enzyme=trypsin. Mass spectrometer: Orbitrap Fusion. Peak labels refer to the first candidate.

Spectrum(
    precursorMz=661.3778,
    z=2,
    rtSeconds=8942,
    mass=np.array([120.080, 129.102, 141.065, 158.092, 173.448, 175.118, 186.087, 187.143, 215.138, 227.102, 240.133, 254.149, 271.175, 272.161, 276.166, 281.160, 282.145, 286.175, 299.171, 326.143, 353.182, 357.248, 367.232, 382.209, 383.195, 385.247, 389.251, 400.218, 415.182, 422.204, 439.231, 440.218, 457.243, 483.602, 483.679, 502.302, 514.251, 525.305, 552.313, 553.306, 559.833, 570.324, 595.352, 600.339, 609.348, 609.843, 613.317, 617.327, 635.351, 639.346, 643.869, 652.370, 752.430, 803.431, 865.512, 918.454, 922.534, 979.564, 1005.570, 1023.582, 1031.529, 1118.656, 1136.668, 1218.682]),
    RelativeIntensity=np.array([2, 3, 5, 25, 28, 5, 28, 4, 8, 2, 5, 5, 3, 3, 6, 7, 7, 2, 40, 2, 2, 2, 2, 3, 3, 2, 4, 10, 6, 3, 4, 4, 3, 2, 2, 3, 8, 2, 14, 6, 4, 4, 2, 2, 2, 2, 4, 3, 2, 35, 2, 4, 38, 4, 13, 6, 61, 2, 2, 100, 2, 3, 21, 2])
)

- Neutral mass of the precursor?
  The neutral mass is 1320.741 Da, from (m/z − 1.00728) × 2.

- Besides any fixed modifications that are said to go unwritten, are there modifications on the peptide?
  No, none to report.

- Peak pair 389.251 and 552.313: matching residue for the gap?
  The distance between the peaks is 163.062, which fits the residue mass of tyrosine (Y), 163.063.

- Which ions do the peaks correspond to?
  158.092 a2 | 175.118 y1 | 186.087 b2 | 187.143 internal-LT-CO | 215.138 internal-LT | 254.149 internal-LTG-H2O | 271.175 a3 | 272.161 internal-LTG | 276.166 y2 | 281.160 b3-H2O | 282.145 b3-NH3 | 286.175 internal-ALT | 299.171 b3 | 382.209 b4-H2O | 383.195 b4-NH3 | 385.247 internal-LTGL | 389.251 y3 | 400.218 b4 | 439.231 b5-H2O | 440.218 b5-NH3 | 457.243 b5 | 552.313 y4 | 559.833 y10-H2O 2+ | 570.324 b6 | 595.352 y11-H2O 2+ | 639.346 y5 | 652.370 parent-H2O 2+ | 752.430 y6 | 865.512 y7 | 922.534 y8 | 1005.570 y9-H2O | 1023.582 y9 | 1118.656 y10-H2O | 1136.668 y10

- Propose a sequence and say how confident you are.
  NALTGLLSYLTR
Reliability: confident

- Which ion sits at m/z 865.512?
  The ion at m/z 865.512 is y7, corresponding to the last 7 residues (LLSYLTR), charge 1+.